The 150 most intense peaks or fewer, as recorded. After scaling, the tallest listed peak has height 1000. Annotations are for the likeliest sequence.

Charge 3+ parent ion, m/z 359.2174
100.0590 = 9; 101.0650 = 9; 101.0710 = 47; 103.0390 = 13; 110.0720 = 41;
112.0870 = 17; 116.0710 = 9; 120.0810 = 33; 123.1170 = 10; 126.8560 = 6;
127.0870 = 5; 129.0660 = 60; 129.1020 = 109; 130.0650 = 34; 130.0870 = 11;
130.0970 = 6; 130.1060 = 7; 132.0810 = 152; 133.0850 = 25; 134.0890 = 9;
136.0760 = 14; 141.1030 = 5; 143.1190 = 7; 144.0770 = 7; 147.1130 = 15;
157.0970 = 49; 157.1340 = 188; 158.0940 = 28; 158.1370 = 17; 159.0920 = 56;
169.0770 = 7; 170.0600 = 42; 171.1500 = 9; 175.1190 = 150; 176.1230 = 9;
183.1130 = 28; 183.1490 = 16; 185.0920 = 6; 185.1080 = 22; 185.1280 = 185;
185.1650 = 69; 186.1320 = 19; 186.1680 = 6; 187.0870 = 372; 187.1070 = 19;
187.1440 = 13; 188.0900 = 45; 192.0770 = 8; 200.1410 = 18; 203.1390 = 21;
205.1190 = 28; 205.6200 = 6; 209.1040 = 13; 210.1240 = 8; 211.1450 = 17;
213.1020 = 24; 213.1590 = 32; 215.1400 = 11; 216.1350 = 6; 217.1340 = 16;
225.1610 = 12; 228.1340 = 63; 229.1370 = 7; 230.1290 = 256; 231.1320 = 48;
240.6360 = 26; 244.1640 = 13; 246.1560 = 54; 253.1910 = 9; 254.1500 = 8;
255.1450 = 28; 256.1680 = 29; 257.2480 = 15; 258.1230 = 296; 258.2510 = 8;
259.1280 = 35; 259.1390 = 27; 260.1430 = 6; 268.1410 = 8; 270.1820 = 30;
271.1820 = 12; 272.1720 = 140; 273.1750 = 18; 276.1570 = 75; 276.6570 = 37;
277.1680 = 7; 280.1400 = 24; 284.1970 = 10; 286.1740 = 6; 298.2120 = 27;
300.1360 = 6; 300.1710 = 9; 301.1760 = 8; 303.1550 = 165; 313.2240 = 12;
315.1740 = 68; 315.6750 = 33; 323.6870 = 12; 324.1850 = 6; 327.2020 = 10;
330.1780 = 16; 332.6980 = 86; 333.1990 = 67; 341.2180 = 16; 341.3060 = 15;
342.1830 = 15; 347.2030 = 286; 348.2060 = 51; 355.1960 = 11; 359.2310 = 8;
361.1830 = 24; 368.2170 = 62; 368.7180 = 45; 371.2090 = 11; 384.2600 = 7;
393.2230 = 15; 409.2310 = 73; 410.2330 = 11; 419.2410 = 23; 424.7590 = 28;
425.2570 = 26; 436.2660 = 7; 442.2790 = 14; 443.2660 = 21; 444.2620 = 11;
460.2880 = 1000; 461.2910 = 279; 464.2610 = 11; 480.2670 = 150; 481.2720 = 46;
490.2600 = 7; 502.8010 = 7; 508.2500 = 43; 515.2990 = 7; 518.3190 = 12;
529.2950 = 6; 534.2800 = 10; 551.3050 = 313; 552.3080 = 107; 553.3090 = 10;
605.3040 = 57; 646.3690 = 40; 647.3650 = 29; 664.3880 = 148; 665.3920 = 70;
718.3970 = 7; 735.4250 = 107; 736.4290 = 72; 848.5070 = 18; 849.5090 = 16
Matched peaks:
551.3050: y5+
480.2670: y4+
175.1190: y1+
664.3880: y6+
272.1720: y2+
735.4250: y7+
552.3080: y5+ M+1
332.6980: y6++
276.1570: y5++
409.2310: y3+
736.4290: y7+ M+1
665.3920: y6+ M+1
333.1990: y6++ M+1
228.1340: b3+
368.2170: y7++
129.0660: b2+
101.0710: a2+
481.2720: y4+ M+1
368.7180: y7++ M+1
110.0720: Imm-H
276.6570: y5++ M+1
270.1820: GVL internal
256.1680: ALA internal
255.1450: y2-NH3+
205.1190: y3++
424.7590: y8++
158.0940: y1-NH3+
298.2120: LAL internal
240.6360: y4++
425.2570: y8++ M+1
280.1400: AAH internal
273.1750: y2+ M+1
848.5070: y8+
200.1410: a3+
112.0870: Imm-R-NH3
341.2180: b4+
849.5090: y8+ M+1
393.2230: LAAH internal
313.2240: a4+
410.2330: y3+ M+1
284.1970: VLA internal
553.3090: y5+ M+2
327.2020: ALAA internal
534.2800: y5-NH3+
176.1230: y1+ M+1
210.1240: b3-H2O+
502.8010: y10++
229.1370: b3+ M+1
718.3970: y7-NH3+
205.6200: y3++ M+1
Assignment: AGVLALAAHPR
Confidence: 99%
Alternatives: nothing close
PTMs: none
Elemental formula: C48H82N16O12
Monoisotopic mass: 1074.6298 Da
Precursor mass error: +0.5 ppm
Explained intensity: 33%
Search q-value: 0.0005
Protein: Putative 4-hydroxy-4-methyl-2-oxoglutarate aldolase (BTH_I1992, Q2SX33)
Position in protein: 112-122
Measured neutral mass: 1074.630 Da
Order taken from the database: none

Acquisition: Species listed for the study: Homo sapiens and Burkholderia thailandensis. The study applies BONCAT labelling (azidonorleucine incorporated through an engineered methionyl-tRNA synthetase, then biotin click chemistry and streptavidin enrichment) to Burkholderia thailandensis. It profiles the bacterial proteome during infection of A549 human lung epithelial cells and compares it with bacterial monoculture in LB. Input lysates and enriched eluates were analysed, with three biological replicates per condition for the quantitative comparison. Sample details: extract: total lysate (input); fraction: gel band 9. Digestion was done with trypsin. Data acquired on Q Exactive.